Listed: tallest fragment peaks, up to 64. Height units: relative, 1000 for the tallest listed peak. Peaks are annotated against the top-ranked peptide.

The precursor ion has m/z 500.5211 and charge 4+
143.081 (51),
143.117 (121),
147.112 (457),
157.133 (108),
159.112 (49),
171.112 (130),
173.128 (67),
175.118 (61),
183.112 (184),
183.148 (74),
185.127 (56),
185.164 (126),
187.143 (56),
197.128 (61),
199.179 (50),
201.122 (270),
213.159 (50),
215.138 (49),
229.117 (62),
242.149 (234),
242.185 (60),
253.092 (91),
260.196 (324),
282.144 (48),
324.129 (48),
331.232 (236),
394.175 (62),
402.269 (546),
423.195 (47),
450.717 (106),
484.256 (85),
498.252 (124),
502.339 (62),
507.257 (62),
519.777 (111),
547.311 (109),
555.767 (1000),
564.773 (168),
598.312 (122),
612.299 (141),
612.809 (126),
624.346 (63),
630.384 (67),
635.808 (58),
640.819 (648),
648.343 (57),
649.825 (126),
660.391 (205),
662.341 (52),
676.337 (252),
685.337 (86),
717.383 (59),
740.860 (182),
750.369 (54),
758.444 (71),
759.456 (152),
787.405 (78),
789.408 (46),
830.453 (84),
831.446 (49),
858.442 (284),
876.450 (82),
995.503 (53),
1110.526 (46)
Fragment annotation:
147.11: y(1) +K
260.20: y(2) +L
331.23: y(3) +A
402.27: y(4) +A
630.38: y(6) +EV
758.44: y(8) +GA
229.12: b(2) +EV
876.45: b(8)
507.26: b(9)++ +H
564.77: b(10)++ +D
649.83: b(12)++ +IG
685.34: b(13)++ +A
242.19: y(2)-H2O
624.35: b(6)-H2O
787.41: b(7)-H2O
858.44: b(8)-H2O
995.50: b(9)-H2O
498.25: b(9)-H2O++
1110.53: b(10)-H2O
555.77: b(10)-H2O++
640.82: b(12)-H2O++
676.34: b(13)-H2O++
740.86: b(14)-H2O++
201.12: a(2)
143.08: int. AA
143.12: int. IG-CO
157.13: int. AL-CO
171.11: int. IG
185.13: int. AL
185.16: int. VL-CO
213.16: int. VL
242.15: int. IGA
253.09: int. HD
324.13: int. AHD
423.20: int. HDIG
Best candidate: EVLRSGYAHDIGAEVAALK
How sure: 99%
Close rivals: -
Mods: none | Formula: C88H143N25O28 | Theoretical neutral mass: 1998.0534 Da | Mass error: +0.9 ppm | Explained intensity: 72% | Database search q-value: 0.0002 | Residues the ladder does not order: E1-V2, L3-A8, E14-V15

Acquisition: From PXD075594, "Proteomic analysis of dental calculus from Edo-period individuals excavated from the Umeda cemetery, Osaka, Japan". Proteolysis: trypsin. Fragmentation by HCD; spectra measured on Q Exactive Plus.